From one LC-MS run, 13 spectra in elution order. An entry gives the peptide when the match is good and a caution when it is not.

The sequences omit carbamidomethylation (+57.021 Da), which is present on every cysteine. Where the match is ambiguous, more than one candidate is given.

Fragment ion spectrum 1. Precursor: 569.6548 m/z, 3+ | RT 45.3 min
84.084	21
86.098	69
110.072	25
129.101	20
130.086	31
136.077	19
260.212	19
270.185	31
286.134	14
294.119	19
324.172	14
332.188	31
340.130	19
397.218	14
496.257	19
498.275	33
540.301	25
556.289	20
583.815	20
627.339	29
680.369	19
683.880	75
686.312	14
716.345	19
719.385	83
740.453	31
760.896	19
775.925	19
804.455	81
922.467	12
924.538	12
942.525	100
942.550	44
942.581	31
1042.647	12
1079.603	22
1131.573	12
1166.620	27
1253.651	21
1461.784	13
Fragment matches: immonium L/I (86.098) | immonium H (110.072) | a2 (129.101) | y1-NH3 (130.086) | b3 (270.185) | y3 (332.188) | y10(2+) (540.301) | y5-H2O (556.289) | y11(2+) (583.815) | y12(2+) (627.339) | y13(2+) (683.880) | y14(2+) (719.385) | y15(2+) (775.925) | y16(2+) (804.455) | y9-H2O (924.538) | y9 (942.525) | y10 (1079.603) | y11 (1166.620) | y12 (1253.651)
Proposed sequence: VGLALSSHPLASEIGQK
Confidence: high, 99%
Other contenders: none

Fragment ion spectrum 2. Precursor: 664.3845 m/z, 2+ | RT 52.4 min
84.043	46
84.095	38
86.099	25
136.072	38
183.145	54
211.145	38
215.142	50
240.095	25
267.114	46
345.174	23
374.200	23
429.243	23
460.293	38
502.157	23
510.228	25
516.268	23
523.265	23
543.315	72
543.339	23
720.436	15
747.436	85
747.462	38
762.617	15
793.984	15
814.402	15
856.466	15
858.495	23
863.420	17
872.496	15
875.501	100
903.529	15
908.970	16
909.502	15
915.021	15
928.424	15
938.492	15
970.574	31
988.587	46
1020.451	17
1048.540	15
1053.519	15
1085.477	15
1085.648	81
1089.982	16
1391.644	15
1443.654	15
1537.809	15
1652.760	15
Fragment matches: immonium E-H2O (84.043) | immonium L/I (86.099) | int. LP (211.145) | a2 (215.142) | y8-H2O(2+) (429.243) | y4 (460.293) | y10(2+) (543.315) | y7 (747.436) | y8-NH3 (858.495) | y8 (875.501) | y9-H2O (970.574) | y9 (988.587) | y10 (1085.648)
Proposed sequence: ELPLQSSIATLR
Confidence: fairly high, 90%
Other contenders: none

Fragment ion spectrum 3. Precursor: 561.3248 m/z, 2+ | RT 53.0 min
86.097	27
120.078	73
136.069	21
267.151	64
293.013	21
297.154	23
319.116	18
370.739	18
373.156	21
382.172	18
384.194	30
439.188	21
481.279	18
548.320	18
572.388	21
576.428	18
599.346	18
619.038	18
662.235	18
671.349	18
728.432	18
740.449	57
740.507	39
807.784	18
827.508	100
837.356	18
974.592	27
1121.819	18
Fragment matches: immonium L/I (86.097) | immonium F (120.078) | a2 (267.151) | int. PAQ (297.154) | y7(2+) (370.739) | b3 (382.172) | int. SPAQ (384.194) | int. PAQLA (481.279) | y5 (572.388) | y7 (740.449) | y8 (827.508) | y9 (974.592)
Proposed sequence: FFSPAQLALK
Confidence: fairly high, 90%
Other contenders: none

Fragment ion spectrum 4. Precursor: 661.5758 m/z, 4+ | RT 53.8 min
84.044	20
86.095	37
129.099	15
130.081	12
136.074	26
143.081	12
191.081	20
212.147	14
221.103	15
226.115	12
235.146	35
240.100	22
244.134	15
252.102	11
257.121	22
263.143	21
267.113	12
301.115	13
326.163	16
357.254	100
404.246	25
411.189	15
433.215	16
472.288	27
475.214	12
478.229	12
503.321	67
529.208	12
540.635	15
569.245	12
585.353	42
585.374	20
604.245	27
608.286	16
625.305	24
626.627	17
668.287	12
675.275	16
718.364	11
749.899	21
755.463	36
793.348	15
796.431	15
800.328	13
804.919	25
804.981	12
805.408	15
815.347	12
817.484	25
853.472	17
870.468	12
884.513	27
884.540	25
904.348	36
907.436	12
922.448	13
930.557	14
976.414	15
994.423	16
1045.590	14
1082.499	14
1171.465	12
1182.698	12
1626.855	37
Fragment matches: immonium E-H2O (84.044) | immonium L/I (86.095) | a2 (191.081) | int. VGS-H2O (226.115) | int. VGS (244.134) | int. AND (301.115) | y4 (404.246) | y5 (503.321) | b5 (604.245) | b6 (675.275) | y14(2+) (749.899) | y15-H2O(2+) (804.919) | y15-NH3(2+) (805.408) | y8 (817.484) | y16(2+) (870.468) | b8 (904.348) | y9 (930.557) | y10 (1045.590) | y15 (1626.855)
Proposed sequence: SMQQEANDIQTNTHDINSIVGSIK
Confidence: fairly high, 90%
Other contenders: none

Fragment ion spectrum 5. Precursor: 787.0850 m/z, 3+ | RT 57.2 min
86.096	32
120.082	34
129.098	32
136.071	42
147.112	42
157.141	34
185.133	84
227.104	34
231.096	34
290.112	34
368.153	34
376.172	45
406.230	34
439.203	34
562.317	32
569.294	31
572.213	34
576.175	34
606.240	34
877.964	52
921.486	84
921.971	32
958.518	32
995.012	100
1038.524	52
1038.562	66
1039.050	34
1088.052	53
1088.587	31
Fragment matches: immonium L/I (86.096) | immonium F (120.082) | y1 (147.112) | a2 (157.141) | b2 (185.133) | int. TE (231.096) | y4 (406.230) | y6 (562.317) | y17(2+) (877.964) | y18(2+) (921.486) | y19(2+) (995.012) | y20(2+) (1038.524) | y21(2+) (1088.052)
Proposed sequence: AIVSFSGAYTESIRDVTGVASTK
Confidence: fairly high, 90%
Other contenders: none

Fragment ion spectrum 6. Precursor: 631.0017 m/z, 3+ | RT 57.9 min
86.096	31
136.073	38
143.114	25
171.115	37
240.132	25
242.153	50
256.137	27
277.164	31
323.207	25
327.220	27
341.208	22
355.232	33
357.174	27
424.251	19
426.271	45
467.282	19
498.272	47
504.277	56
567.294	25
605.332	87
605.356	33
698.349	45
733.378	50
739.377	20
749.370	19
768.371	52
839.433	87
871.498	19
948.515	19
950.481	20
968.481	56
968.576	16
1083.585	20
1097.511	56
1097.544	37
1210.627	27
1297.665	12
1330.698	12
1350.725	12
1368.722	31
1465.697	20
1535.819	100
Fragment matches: immonium L/I (86.096) | immonium Y (136.073) | a2 (143.114) | b2 (171.115) | b3 (242.153) | int. PAS (256.137) | b4 (355.232) | b5 (426.271) | y4 (504.277) | y5 (605.332) | y13(2+) (733.378) | y6 (768.371) | y7 (839.433) | y8-H2O (950.481) | y8 (968.481) | y9 (1097.511) | y10 (1210.627) | y11 (1297.665) | y12 (1368.722) | y13 (1465.697)
Proposed sequence: AVALAPASLEEAYTETVR
Confidence: high, 99%
Other contenders: none

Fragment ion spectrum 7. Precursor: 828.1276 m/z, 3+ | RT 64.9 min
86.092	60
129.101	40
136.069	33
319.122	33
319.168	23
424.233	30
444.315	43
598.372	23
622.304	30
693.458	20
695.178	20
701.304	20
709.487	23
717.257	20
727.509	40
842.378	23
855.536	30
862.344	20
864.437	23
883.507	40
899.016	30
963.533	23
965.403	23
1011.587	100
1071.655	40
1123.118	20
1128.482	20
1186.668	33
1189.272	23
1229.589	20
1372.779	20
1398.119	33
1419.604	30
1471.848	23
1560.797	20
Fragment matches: y1-H2O (129.101) | y4 (444.315) | b6 (598.372) | y7 (727.509) | y8 (855.536) | b9 (883.507) | b10 (1011.587) | y10 (1071.655) | y11 (1186.668) | y13 (1372.779) | y14 (1471.848)
Proposed sequence: KGLGEIGVEQVDADDTQALVALIK
Confidence: fairly high, 90%
Other contenders: none

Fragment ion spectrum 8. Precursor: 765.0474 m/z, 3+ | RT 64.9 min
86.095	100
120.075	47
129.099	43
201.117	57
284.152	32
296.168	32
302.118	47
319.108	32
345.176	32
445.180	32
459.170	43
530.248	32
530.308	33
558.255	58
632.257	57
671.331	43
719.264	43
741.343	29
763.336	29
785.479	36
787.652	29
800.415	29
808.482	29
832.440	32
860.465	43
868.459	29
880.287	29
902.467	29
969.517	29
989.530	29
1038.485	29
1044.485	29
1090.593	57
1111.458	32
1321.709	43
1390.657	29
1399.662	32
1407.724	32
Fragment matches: immonium L/I (86.095) | a2 (201.117) | int. ESNN (445.180) | b4 (459.170) | b5 (558.255) | b6 (671.331) | y7 (860.465) | y15(2+) (868.459) | y8 (989.530) | y9 (1090.593) | y12-H2O (1390.657)
Proposed sequence: DIDDVIITSCATESNNWVLK
Confidence: fairly high, 90%
Other contenders: none

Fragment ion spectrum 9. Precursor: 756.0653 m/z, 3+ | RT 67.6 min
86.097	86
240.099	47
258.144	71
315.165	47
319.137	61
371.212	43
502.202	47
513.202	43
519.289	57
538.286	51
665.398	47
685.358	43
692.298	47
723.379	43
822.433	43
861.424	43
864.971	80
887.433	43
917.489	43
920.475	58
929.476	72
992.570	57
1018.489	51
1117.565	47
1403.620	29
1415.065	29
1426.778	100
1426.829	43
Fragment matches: immonium L/I (86.097) | y2-H2O (258.144) | y4 (519.289) | b5 (538.286) | y6 (723.379) | y7 (822.433) | y16(2+) (864.971) | y8-H2O (917.489) | y17-H2O(2+) (920.475) | y17(2+) (929.476) | y9 (992.570) | y13 (1426.778)
Proposed sequence: (-17.03)-QALLESSQFSSLGLVGFKDEK
Confidence: fairly high, 90%
Other contenders: none

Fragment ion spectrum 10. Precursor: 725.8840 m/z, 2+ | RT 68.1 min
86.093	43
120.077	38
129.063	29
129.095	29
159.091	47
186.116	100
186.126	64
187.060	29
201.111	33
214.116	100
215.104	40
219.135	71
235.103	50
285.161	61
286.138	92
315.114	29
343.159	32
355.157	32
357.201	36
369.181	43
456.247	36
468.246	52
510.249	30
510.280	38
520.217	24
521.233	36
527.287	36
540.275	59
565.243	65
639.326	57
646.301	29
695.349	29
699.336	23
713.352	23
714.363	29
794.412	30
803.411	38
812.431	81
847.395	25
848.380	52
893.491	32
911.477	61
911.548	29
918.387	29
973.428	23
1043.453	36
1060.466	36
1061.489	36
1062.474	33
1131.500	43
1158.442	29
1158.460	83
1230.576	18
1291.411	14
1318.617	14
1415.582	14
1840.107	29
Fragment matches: y2 (219.135) | int. GDI (286.138) | b5-NH3 (510.249) | b5 (527.287) | y5 (540.275) | y6 (639.326) | b7-H2O (695.349) | b7 (713.352) | b8-H2O (794.412) | b8 (812.431) | b9-H2O (893.491) | b9 (911.477)
Proposed sequence: QGDIIEGVVFSSSL
Confidence: fairly high, 90%
Other contenders: none

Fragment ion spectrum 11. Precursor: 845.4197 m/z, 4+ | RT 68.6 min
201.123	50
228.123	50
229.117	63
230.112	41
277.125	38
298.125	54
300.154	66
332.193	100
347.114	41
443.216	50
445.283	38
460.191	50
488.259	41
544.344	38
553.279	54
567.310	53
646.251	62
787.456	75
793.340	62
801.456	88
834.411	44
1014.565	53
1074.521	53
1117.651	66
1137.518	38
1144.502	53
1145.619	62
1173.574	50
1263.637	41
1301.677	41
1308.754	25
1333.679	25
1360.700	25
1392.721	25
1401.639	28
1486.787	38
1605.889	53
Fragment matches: int. EV-CO (201.123) | int. EV (229.117) | int. QT (230.112) | int. EF (277.125) | b3 (300.154) | y3 (332.193) | y4 (445.283) | b4 (460.191) | y5 (544.344) | b6 (646.251) | y7 (787.456) | b7 (793.340) | y9 (1014.565) | b10 (1074.521) | y10 (1145.619) | b11 (1173.574) | y12 (1360.700)
Proposed sequence: GELCGEFPLAVWQTGSGTQTNMNLNEVIANK
Confidence: fairly high, 90%
Other contenders: none

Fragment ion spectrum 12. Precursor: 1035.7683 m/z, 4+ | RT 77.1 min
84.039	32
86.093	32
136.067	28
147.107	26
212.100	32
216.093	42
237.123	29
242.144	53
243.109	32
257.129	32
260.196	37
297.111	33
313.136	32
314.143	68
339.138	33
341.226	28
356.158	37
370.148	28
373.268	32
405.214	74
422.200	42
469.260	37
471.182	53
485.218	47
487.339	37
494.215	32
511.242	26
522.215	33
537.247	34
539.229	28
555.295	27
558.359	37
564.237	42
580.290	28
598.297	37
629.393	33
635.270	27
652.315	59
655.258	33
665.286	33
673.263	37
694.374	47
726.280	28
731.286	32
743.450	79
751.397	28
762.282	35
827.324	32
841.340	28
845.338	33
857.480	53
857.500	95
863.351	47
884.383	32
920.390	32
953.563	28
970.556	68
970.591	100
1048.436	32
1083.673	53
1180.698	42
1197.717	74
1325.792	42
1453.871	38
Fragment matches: y1 (147.107) | int. GAS (216.093) | b3 (243.109) | int. NAA (257.129) | y2 (260.196) | int. QGQ (314.143) | b5-NH3 (370.148) | y3 (373.268) | int. IQY (405.214) | b6-NH3 (471.182) | y4 (487.339) | y5 (558.359) | y6 (629.393) | b8-NH3 (673.263) | y7 (743.450) | b10-NH3 (845.338) | y8 (857.480) | y9-NH3 (953.563) | y9 (970.556) | y10 (1083.673) | y11-NH3 (1180.698) | y11 (1197.717) | y12 (1325.792)
Proposed sequence: NGASGTSDATGQNGQTYSQSAIQYLQGQQNILNNAANLLK via the M+1 peak
Confidence: medium, 80%
Other contenders: NGSSGASGATGSDGQTYSTQAIQYLQRQQNILNNAANLLK - very low, 5%

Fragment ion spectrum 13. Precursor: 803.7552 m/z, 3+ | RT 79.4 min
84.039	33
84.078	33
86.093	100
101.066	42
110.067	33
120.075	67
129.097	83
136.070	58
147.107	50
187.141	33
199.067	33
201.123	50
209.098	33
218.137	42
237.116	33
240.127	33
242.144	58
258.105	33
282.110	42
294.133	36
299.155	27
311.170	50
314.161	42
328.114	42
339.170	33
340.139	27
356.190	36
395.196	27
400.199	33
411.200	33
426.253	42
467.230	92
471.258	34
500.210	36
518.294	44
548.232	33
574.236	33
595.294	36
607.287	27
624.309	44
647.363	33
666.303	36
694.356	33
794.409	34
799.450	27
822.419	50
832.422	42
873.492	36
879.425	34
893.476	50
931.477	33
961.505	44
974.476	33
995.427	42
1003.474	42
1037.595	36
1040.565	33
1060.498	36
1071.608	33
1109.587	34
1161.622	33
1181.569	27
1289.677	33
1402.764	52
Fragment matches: y2-NH3(2+) (101.066) | y1 (147.107) | y2-NH3 (201.123) | a3 (311.170) | b3 (339.170) | b4 (467.230) | y6 (647.363) | b6 (694.356) | y15(2+) (794.409) | b7 (822.419) | y8 (832.422) | b8 (893.476) | y9 (961.505) | y11 (1161.622)
Proposed sequence: (-17.03)-QNIQLNQALIESLENAQGLMAK
Confidence: fairly high, 90%
Other contenders: none

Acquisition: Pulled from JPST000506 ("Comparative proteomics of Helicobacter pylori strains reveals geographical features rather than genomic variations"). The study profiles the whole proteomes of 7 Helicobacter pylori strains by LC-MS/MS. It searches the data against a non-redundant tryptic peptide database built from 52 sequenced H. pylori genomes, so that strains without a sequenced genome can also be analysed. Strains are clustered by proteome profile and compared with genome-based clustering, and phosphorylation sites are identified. enzyme=trypsin.